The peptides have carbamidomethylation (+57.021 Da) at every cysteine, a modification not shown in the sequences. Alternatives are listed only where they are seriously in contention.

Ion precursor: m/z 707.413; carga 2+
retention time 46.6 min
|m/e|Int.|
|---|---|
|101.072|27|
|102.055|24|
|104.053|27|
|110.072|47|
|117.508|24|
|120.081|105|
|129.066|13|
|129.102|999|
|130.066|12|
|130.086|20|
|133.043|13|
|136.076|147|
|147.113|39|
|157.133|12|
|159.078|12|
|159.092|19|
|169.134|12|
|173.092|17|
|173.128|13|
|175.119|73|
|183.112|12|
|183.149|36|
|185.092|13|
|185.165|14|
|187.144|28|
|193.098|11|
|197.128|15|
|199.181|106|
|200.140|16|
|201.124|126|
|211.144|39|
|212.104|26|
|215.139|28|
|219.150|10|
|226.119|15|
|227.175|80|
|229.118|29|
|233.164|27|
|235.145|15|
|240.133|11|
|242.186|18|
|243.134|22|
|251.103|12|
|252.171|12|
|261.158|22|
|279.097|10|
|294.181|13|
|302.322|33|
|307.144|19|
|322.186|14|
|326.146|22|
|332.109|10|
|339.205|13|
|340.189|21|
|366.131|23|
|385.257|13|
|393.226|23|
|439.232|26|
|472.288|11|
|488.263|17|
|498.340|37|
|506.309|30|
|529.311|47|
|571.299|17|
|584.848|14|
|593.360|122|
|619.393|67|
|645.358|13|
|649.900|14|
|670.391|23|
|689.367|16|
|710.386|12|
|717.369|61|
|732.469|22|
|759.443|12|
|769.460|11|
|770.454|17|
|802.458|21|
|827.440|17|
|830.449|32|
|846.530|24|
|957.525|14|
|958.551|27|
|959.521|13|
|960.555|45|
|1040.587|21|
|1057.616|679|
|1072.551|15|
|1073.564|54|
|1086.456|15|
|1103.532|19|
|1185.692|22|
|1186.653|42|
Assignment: DIKPNNILLAFR
Probability: 99%
PTMs: none
Elemental formula: C65H108N18O17
Explained intensity: 36%
Cleavages seen: 11 of 11
Precursor neutral mass: 1412.811 Da
Order not fixed by the main ion series: none
Marked peaks:
1057.616: y9
201.124: a2
593.360: y10++
120.081: imm F
175.119: y1
619.393: y5
529.311: y9++
960.555: y8
506.309: y4
229.118: b2
439.232: int PNNI
846.530: y7
393.226: y3
326.146: int PNN
732.469: y6
340.189: b3-NH3
1040.587: y9-NH3
322.186: y2
649.900: y11++
584.848: y10-NH3++
339.205: b3-H2O

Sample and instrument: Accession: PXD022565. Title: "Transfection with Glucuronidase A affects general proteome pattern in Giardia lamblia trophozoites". The sample is from Giardia duodenalis assemblage B. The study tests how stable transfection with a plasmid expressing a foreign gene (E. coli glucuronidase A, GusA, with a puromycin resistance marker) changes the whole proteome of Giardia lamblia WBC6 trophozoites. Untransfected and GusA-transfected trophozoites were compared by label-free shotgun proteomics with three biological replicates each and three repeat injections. Recorded for this sample: strain: WBC6; material: trophozoites; genotype: wild type (untransfected); medium: modified TYI-S-33. The sample was digested using trypsin. Instrument: Q Exactive HF; fragmentation: HCD.